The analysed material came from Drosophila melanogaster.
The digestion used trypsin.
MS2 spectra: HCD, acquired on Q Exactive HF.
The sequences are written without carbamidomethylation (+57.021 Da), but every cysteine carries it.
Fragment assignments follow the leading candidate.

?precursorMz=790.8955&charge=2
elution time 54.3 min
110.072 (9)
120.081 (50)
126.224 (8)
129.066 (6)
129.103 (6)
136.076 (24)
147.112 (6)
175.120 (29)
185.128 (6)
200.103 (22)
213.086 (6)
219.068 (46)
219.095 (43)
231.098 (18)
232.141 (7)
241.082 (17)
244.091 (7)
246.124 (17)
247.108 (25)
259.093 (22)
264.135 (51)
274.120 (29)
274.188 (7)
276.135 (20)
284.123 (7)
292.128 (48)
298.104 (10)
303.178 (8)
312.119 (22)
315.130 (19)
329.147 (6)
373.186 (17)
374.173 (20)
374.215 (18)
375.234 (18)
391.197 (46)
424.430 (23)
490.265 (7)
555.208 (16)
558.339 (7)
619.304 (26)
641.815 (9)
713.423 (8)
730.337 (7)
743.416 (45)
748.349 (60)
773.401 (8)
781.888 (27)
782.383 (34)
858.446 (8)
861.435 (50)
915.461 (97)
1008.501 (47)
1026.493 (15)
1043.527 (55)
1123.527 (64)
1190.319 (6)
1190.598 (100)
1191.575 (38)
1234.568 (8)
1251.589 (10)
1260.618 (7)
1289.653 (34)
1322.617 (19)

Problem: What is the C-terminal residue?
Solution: R, arginine.

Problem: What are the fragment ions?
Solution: y1 +R 175.120, y2 +G 232.141, y3 +A 303.178, y4 +A 374.215, y6 +AL 558.339, y8 +AN 743.416, y9 +D 858.446, y10 +G 915.461, y11 +Q 1043.527, y12 +F 1190.598, y13 +V 1289.653, b2 +QY 292.128, b3 +V 391.197, y11-NH3 1026.493, b2-H2O 274.120, b3-H2O 373.186, b3-NH3 374.173, b12-H2O 1260.618, a2 264.135, precursor-H2O²⁺ 781.888, precursor-NH3²⁺ 782.383, internal AG 129.066, internal AL 185.128, internal AAG 200.103, internal GDA 244.091, internal FQ 276.135, F immonium 120.081, Y immonium 136.076

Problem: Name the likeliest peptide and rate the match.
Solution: QYVFQGDANALAAGR
Assignment confidence: 99%
Looks chimeric with: EEAQDFLEEDTVR/2 at m/z 790.86, with b2 259.093, y2 274.188, y3 375.234, y4 490.265, y5 619.304, y6 748.349, y7 861.435, y8 1008.501, y9 1123.527, y10 1251.589